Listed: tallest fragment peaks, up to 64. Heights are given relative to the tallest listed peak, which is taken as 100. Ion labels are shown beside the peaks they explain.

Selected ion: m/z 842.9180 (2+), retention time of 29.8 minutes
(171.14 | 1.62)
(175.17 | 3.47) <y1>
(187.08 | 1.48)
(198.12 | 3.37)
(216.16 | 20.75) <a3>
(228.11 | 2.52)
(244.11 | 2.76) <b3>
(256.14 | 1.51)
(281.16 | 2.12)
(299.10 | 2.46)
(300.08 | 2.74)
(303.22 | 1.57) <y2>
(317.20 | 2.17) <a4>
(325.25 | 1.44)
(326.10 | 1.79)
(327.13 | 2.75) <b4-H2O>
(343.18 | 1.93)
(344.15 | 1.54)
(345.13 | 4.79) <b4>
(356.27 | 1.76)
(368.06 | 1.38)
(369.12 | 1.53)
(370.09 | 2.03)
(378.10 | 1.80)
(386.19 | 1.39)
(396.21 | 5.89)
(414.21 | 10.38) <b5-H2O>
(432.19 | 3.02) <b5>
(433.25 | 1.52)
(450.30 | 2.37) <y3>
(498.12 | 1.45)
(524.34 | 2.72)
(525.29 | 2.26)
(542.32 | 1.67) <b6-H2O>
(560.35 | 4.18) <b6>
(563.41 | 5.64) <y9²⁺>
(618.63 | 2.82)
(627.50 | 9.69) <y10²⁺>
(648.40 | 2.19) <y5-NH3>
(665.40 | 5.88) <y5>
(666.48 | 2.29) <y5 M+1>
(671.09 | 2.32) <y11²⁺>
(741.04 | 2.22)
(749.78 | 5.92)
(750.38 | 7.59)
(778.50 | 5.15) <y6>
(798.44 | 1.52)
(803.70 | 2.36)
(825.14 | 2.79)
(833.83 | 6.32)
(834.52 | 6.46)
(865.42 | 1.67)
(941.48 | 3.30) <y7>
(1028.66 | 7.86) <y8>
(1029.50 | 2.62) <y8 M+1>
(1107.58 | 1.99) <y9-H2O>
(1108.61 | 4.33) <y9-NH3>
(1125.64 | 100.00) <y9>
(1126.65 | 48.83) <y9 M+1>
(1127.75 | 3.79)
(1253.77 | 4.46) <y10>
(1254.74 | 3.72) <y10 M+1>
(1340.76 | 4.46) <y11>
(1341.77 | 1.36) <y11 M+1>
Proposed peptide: ADGTSKPSYINTFQR
Estimated confidence: very high
PTMs: none
Formula: C73H113N21O25
Precursor mass error: -0.1 ppm
Explained intensity: 75%
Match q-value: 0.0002
Protein match: Endoglucanase F (celCCF, P37698)
Location: 197-211

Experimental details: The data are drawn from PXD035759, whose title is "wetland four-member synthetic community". Conditions of this sample: organism: Ruminiclostridium cellulolyticum + Desulfovibrio vulgaris + Methanospirillum hungatei + Methanosaeta concilii; strain: H10 + Hildenborough + JF-1 + GP6; material: cells (quad-culture cell pellet); medium: modified VM medium with 10 g/L cellulose. For digestion, trypsin was used. Fragment spectra were generated by HCD and measured on LTQ Orbitrap Elite. Fragment m/z values are accurate only to about 0.5.